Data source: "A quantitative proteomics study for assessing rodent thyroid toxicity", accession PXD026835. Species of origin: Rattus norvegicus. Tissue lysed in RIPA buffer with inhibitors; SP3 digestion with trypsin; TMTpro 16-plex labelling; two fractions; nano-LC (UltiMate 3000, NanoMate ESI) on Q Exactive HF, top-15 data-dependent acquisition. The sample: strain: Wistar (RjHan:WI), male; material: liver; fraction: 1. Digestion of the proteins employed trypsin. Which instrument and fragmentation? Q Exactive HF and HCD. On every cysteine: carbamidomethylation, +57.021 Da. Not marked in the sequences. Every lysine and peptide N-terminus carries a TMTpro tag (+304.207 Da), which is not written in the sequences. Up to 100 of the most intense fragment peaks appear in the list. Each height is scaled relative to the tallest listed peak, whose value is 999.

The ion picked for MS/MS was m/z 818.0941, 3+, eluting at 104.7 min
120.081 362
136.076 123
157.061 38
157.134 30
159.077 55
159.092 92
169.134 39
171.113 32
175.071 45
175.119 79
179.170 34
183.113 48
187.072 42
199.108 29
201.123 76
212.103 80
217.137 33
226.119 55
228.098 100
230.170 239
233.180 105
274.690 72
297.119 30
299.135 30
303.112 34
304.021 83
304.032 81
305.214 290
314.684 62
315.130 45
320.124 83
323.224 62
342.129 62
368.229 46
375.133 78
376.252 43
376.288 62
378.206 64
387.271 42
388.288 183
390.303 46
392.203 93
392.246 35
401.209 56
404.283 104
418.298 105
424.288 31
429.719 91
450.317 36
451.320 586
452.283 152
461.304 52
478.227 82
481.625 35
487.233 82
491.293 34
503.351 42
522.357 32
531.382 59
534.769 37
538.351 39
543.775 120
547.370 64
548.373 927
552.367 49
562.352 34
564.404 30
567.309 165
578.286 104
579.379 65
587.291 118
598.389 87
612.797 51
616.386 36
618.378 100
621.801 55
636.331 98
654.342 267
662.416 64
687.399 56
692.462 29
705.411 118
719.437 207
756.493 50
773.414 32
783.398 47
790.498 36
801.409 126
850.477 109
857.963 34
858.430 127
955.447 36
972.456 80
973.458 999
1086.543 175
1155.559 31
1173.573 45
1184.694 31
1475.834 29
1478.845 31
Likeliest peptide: FDSFGDLSSASAIMGNPK
Match probability: 99%
Mods: only the fixed ones
Precursor error: +0.1 ppm
Explained intensity: 55%
Cleavages seen: 13 of 17
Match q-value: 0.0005
Observed mass: 2451.260 Da
Marked peaks: 120.081 = imm(F), 157.061 = SS-18 internal, 159.077 = SA internal, 175.071 = SS internal, 183.113 = LS-18 internal, 201.123 = LS internal, 212.103 = NP internal, 274.690 = y(2)(2+), 303.112 = MGN internal, 305.214 = intact tag, 320.124 = FGD internal, 424.288 = a(1), 451.320 = y(1), 452.283 = b(1), 548.373 = y(2), 567.309 = b(2), 636.331 = b(3)-18, 654.342 = b(3), 662.416 = y(3), 719.437 = y(4), 773.414 = a(4), 783.398 = b(4)-18, 801.409 = b(4), 850.477 = y(5), 858.430 = b(5), 955.447 = b(6)-18, 973.458 = b(6), 1086.543 = b(7), 1155.559 = b(8)-18, 1173.573 = b(8)